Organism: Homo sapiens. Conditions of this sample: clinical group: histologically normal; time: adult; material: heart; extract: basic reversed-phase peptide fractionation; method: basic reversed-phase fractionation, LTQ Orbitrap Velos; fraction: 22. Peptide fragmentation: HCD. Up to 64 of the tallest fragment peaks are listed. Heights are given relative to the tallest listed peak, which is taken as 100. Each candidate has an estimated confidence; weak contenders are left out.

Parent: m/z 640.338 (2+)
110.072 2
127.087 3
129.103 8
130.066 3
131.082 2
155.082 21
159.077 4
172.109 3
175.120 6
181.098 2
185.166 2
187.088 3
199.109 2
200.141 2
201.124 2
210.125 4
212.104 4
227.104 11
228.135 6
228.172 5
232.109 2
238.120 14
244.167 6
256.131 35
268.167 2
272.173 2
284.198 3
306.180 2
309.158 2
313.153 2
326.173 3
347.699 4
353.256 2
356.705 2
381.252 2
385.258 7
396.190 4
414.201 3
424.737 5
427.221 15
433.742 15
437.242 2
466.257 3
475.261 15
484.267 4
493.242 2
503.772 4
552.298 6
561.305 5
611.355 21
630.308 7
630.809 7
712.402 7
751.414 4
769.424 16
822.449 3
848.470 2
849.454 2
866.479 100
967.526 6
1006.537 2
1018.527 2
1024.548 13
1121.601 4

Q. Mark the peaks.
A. {"y2": 272.173, "y3": 385.258, "y5": 611.355, "y6": 712.402, "y6++": 356.705, "y7": 769.424, "y8": 866.479, "y8++": 433.742, "y9": 967.526, "y9++": 484.267, "y10": 1024.548, "y11": 1121.601, "y11++": 561.305, "b2": 159.077, "b3": 256.131, "b4": 313.153, "b5": 414.201, "y6-H2O++": 347.699, "y7-H2O": 751.414, "y8-H2O": 848.470, "y8-NH3": 849.454, "y8-H2O++": 424.737, "y9-H2O++": 475.261, "y10-H2O": 1006.537, "y10-H2O++": 503.772, "y11-H2O++": 552.298, "b3-H2O": 238.120, "b5-H2O": 396.190, "b6-H2O": 493.242, "a2": 131.082, "a3": 228.135, "int(PG-CO)": 127.087, "int(PG)": 155.082, "int(TP-H2O)": 181.098, "int(TP)": 199.109, "int(PE)": 227.104}

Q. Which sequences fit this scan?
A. ASPGTPGTPELRP, 99%